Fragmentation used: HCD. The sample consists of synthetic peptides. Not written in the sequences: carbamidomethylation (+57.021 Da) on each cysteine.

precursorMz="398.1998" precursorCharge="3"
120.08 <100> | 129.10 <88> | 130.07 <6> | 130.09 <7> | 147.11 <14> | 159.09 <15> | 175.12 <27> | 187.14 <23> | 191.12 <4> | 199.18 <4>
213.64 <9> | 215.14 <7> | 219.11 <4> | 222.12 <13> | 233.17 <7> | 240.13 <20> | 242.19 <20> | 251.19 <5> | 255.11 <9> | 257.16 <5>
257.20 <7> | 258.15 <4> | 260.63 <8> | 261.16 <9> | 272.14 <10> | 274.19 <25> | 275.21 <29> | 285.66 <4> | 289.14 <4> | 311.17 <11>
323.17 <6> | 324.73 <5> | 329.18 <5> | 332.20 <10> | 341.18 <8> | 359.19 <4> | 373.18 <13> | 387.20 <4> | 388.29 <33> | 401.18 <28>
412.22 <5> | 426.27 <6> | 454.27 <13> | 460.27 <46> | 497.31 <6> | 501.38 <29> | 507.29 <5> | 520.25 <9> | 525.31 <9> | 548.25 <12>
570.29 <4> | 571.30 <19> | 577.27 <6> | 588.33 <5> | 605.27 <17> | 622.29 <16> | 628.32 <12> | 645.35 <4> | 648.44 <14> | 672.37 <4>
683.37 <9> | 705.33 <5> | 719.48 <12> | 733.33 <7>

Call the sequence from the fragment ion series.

Neutral mass 1191.578 Da (precursor m/z 398.1998, 3+).

With water plus a proton (19.018) as the starting point, the y ladder from the C-terminus reads:
y1 175.12: +156.10 = R
y2 274.19: +99.07 = V
y3 460.27: +186.08 = W
y4 588.33: +128.06 = Q
y5 645.35: +57.02 = G
The last y ion falls 547.23 short of MH+, which corresponds to a stretch of undetermined residues

The b series is read from the N-terminus and starts from a proton (1.007):
b2 272.14: +271.13 = a gap that fits D + R (order open)
b3 401.18: +129.04 = E
b4 548.25: +147.07 = F
b5 605.27: +57.02 = G
b6 733.33: +128.06 = Q
Gap from the last b ion to MH+ - H2O: 441.24 = a stretch of undetermined residues

Combined: {271.13}EFGQWVR. These steps give only the mass of each gap.

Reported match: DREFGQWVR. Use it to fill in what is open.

271.13 = DR (calculated 271.128)
Total: 1191.579 Da calculated, 1191.578 Da from the precursor.

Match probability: 99%
Explained peaks:
- 120.08: imm(F)
- 159.09: imm(W)
- 175.12: y1
- 222.12: y3-NH3++
- 255.11: b2-NH3
- 257.16: y2-NH3
- 272.14: b2
- 274.19: y2
- 373.18: a3
- 401.18: b3
- 460.27: y3
- 520.25: a4
- 548.25: b4
- 571.30: y4-NH3
- 577.27: a5
- 588.33: y4
- 605.27: b5
- 628.32: y5-NH3
- 645.35: y5
- 705.33: a6
- 733.33: b6